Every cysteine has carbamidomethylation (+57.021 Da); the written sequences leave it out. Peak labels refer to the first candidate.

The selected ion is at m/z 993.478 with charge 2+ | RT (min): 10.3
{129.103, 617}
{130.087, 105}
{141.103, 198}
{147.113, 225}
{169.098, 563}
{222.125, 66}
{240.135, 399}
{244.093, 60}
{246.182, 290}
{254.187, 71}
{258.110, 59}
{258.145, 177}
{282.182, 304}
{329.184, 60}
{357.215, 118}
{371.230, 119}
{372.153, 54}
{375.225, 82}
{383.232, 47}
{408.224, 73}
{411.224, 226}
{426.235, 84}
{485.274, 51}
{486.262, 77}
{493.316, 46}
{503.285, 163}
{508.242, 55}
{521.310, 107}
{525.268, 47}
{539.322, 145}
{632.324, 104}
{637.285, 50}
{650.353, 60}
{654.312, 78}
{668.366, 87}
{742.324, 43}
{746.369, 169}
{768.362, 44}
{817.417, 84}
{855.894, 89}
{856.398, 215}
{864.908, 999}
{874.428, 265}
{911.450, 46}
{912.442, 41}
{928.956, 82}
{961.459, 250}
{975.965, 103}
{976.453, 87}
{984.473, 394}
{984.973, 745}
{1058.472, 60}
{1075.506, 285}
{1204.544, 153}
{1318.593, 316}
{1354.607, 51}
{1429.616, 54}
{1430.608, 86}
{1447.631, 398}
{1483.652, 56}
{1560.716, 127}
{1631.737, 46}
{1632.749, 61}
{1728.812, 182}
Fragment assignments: 864.91 is y_16(2+), 984.97 is precursor-NH3(2+), 129.10 is y_1-H2O, 169.10 is internal-PA, 240.14 is b_2-H2O, 1447.63 is y_13, 984.47 is precursor-H2O(2+), 1318.59 is y_12, 282.18 is internal-PAI, 246.18 is y_2, 1075.51 is y_10, 874.43 is y_8, 961.46 is y_9, 411.22 is internal-PAIE, 147.11 is y_1, 856.40 is y_16-NH3(2+), 141.10 is internal-PA-CO, 1728.81 is y_16, 258.15 is b_2, 746.37 is y_6, 503.29 is y_4, 1204.54 is y_11, 539.32 is b_5, 1560.72 is y_14, 357.22 is y_3-H2O, 521.31 is b_5-H2O, 130.09 is y_1-NH3, 632.32 is y_5, 855.89 is y_16-H2O(2+), 668.37 is b_6, 1430.61 is y_13-NH3, 817.42 is y_7, 426.24 is b_4, 375.23 is y_3, 928.96 is y_17(2+), 654.31 is internal-PAIENE, 486.26 is y_4-NH3, 408.22 is b_4-H2O, 1632.75 is y_15 isotope, 244.09 is internal-EN, 1058.47 is y_10-NH3, 650.35 is b_6-H2O, 258.11 is internal-EQ, 1483.65 is b_14, 1429.62 is y_13-H2O, 372.15 is internal-NEQ, 485.27 is y_4-H2O, 525.27 is internal-PAIEN, 911.45 is b_8, 1631.74 is y_15
Peptide call: EKPAIENENSGANEQEVK
Reliability: 0.99
Could also be: -
Modifications: none
Formula: C81H132N24O34
Calculated mass: 1984.9338 Da
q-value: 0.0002
Measured neutral mass: 1984.941 Da

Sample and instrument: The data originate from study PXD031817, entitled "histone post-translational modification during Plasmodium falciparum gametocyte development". Organism(s): Plasmodium falciparum 3D7. Sample details: strain: 3D7; material: gametocytes; extract: acid-extracted histones, in-gel digest. Proteins were subjected to digestion with trypsin. Instrument used: Q Exactive Plus.